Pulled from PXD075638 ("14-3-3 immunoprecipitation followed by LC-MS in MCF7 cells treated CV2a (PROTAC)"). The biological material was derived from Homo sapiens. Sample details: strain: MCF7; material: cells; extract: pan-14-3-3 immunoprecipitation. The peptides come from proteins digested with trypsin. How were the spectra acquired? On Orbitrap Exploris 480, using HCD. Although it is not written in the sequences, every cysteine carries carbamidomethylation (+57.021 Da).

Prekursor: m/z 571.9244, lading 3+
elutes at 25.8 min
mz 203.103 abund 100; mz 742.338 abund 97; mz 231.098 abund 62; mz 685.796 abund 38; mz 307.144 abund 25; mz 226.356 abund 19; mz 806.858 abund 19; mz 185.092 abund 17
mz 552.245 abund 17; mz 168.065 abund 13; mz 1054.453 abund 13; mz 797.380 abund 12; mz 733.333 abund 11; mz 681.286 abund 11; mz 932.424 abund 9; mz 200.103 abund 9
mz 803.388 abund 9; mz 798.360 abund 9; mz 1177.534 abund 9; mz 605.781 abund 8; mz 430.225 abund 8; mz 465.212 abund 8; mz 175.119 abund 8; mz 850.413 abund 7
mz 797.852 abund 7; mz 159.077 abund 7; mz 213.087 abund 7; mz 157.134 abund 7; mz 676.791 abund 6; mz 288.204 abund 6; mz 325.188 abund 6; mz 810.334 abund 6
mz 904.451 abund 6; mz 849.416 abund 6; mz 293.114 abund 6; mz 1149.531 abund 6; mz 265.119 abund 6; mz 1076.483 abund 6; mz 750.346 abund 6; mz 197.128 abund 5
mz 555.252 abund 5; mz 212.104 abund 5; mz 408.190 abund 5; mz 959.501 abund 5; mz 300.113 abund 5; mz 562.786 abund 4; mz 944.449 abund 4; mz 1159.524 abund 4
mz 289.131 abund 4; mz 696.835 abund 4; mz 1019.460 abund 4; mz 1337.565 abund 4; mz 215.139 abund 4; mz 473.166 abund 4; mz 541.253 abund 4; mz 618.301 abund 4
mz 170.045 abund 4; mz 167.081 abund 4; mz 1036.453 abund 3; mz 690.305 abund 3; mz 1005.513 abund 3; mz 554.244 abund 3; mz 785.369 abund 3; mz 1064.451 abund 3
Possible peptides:
  TELCRPFEESGTCK: 99%
Modified residues: only the fixed ones
Precursor mass error: +0.9 ppm
Explained intensity: 64%
Backbone bonds with an ion: 11 of 13
Measured neutral mass: 1712.751 Da
Labelled peaks:
307.144  y2
408.190  y3
465.212  y4
552.245  y5
681.286  y6
810.334  y7
1054.453  y9
605.781  y10^2
685.796  y11^2
742.338  y12^2
806.858  y13^2
231.098  b2
289.131  y2-H2O
676.791  y11-H2O^2
733.333  y12-H2O^2
797.852  y13-H2O^2
213.087  b2-H2O
203.103  a2
159.077  GT internal
430.225  LCR internal
798.360  y13-H2O^2 iso1